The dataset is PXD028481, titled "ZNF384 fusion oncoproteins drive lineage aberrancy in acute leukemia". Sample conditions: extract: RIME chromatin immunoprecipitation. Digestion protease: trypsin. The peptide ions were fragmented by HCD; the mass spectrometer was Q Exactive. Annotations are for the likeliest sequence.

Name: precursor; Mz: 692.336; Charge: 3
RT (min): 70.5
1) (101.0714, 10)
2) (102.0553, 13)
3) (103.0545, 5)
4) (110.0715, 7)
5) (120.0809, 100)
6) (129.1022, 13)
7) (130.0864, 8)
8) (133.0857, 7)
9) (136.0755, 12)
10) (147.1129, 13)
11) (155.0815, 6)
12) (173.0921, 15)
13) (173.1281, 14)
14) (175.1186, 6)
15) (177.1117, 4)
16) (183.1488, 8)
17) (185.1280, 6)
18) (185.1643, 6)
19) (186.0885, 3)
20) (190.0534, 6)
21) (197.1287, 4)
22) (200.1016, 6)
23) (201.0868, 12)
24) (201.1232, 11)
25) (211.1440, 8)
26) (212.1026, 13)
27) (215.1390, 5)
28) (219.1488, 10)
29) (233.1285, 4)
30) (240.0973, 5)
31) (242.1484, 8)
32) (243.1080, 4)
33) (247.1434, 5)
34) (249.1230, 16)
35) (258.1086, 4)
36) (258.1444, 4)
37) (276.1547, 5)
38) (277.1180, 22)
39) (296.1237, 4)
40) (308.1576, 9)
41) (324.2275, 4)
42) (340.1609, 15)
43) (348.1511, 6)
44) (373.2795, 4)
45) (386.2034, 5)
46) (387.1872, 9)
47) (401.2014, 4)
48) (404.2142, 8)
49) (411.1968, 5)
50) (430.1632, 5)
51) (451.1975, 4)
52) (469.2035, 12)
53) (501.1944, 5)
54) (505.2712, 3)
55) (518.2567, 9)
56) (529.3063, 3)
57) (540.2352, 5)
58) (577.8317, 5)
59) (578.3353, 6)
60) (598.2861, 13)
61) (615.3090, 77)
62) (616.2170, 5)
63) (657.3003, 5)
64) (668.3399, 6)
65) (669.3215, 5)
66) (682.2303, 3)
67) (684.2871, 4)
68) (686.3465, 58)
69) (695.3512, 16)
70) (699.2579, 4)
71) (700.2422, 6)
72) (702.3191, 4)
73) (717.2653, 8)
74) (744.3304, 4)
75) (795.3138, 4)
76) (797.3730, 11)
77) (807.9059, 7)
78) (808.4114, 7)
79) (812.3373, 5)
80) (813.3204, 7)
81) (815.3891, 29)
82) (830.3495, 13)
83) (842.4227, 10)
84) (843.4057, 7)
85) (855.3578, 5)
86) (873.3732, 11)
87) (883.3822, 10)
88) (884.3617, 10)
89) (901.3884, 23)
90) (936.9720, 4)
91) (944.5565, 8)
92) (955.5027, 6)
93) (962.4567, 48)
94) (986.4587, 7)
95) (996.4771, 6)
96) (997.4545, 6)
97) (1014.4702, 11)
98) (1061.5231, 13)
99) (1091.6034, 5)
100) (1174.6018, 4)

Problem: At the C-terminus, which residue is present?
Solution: K, lysine.

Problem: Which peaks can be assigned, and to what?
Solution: 147.1129 [y1 +K], 276.1547 [y2 +E], 404.2142 [y3 +Q], 518.2567 [y4 +N], 615.3090 [y5 +P], 308.1576 [y5^2], 686.3465 [y6 +A], 815.3891 [y7 +E], 962.4567 [y8 +F], 1061.5231 [y9 +V], 1174.6018 [y10 +L], 201.0868 [b2 +AE], 501.1944 [b5 +DNA], 616.2170 [b6 +D], 717.2653 [b7 +T], 830.3495 [b8 +L], 901.3884 [b9 +A], 1014.4702 [b10 +L], 129.1022 [y1-H2O], 130.0864 [y1-NH3], 258.1444 [y2-H2O], 386.2034 [y3-H2O], 387.1872 [y3-NH3], 598.2861 [y5-NH3], 668.3399 [y6-H2O], 669.3215 [y6-NH3], 797.3730 [y7-H2O], 699.2579 [b7-H2O], 700.2422 [b7-NH3], 812.3373 [b8-H2O], 813.3204 [b8-NH3], 883.3822 [b9-H2O], 884.3617 [b9-NH3], 997.4545 [b10-NH3], 173.0921 [a2], 185.1280 [int(LA)], 186.0885 [int(NA)], 197.1287 [int(TL-H2O)], 212.1026 [int(PN)], 215.1390 [int(TL)], 219.1488 [int(VF-CO)], 240.0973 [int(QE-H2O)], 243.1080 [int(NQ)], 247.1434 [int(VF)], 249.1230 [int(FE-CO)], 258.1086 [int(QE)], 277.1180 [int(FE)], 340.1609 [int(PNQ)], 401.2014 [int(ADTL)], 411.1968 [int(APNQ)], 469.2035 [int(PNQE)], 101.0714 [Q immonium], 102.0553 [E immonium], 120.0809 [F immonium]

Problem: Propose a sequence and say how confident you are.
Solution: AEDNADTLALVFEAPNQEK, 0.99

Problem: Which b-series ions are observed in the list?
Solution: b2, b5, b6, b7, b8, b9 and b10.

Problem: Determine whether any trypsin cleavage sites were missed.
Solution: No site was missed.

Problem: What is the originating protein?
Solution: Proliferating cell nuclear antigen (PCNA, P12004), residues 92 to 110.